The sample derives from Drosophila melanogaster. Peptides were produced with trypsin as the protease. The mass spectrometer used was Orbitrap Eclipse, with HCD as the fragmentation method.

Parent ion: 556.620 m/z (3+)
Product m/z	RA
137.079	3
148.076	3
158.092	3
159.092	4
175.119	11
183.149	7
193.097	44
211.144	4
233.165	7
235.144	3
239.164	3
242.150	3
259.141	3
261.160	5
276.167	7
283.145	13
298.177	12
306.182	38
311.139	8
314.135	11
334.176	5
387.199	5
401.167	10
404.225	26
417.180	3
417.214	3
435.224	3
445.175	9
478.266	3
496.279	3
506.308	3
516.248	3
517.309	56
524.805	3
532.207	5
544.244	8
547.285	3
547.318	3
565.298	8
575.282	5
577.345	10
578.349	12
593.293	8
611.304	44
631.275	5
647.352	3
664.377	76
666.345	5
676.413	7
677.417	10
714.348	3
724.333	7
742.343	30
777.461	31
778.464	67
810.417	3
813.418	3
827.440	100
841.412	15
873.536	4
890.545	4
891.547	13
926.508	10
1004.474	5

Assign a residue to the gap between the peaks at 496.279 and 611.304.
The residue mass of aspartate (D) is 115.027, which matches the gap of 115.025.

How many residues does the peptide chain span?
It has 14 residues.

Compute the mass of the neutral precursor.
1666.838 Da, which is the difference m/z − 1.00728 multiplied by 3.

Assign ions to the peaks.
{"175.119": "y1", "276.167": "y2", "404.225": "y3", "517.309": "y4", "664.377": "y5", "827.440": "y6", "926.508": "y7", "211.144": "b2", "298.177": "b3", "496.279": "b5", "611.304": "b6", "742.343": "b7", "841.412": "b8", "1004.474": "b9", "158.092": "y1-NH3", "259.141": "y2-NH3", "387.199": "y3-NH3", "647.352": "y5-NH3", "810.417": "y6-NH3", "478.266": "b5-H2O", "593.293": "b6-H2O", "724.333": "b7-H2O", "183.149": "a2", "714.348": "a7", "813.418": "a8", "233.165": "internal FI-CO", "242.150": "internal IQ", "261.160": "internal FI", "283.145": "internal YF-CO", "311.139": "internal YF", "314.135": "internal PTD", "401.167": "internal SPTD", "445.175": "internal PTDM", "544.244": "internal PTDMV"}

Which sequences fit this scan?
PISPTDMVYFIQTR, 99%

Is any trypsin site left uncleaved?
The peptide contains none.